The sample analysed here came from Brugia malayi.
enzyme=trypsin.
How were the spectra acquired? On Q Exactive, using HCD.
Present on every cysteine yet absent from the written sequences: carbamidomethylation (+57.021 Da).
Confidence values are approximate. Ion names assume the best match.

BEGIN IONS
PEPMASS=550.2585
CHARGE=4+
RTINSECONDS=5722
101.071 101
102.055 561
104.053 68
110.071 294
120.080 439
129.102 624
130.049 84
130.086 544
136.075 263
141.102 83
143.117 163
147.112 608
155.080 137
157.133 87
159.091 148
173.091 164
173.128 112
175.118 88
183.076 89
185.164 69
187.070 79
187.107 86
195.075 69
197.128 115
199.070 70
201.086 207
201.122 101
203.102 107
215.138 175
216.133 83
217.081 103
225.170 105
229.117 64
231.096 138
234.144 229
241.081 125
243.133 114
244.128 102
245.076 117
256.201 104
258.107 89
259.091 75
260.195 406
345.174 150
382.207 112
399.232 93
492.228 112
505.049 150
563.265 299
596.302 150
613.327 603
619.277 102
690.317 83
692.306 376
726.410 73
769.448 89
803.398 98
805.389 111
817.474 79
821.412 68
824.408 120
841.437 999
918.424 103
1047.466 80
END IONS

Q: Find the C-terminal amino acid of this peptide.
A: Lysine (K).

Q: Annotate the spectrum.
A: 147.112 y1 +K | 234.144 y2 +S | 492.228 y4 +EE | 563.265 y5 +A | 692.306 y6 +E | 805.389 y7 +L | 259.091 b2 +EE | 821.412 b7 | 129.102 y1-H2O | 130.086 y1-NH3 | 216.133 y2-H2O | 345.174 y3-H2O | 173.091 y3-H2O(2+) | 241.081 b2-H2O | 619.277 b5-H2O | 803.398 b7-H2O | 1047.466 b9-H2O | 102.055 a1 | 231.096 a2 | 258.107 int. AEG | 101.071 immonium Q | 110.071 immonium H

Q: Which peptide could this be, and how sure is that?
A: EELQHALDEAEGALEAEESK
P(correct): 0.99
Looks chimeric with: RLEVDIDIK [z=2] - 260.195 y2 | 399.232 b3 | 613.327 b5 | 726.410 b6 | 841.437 b7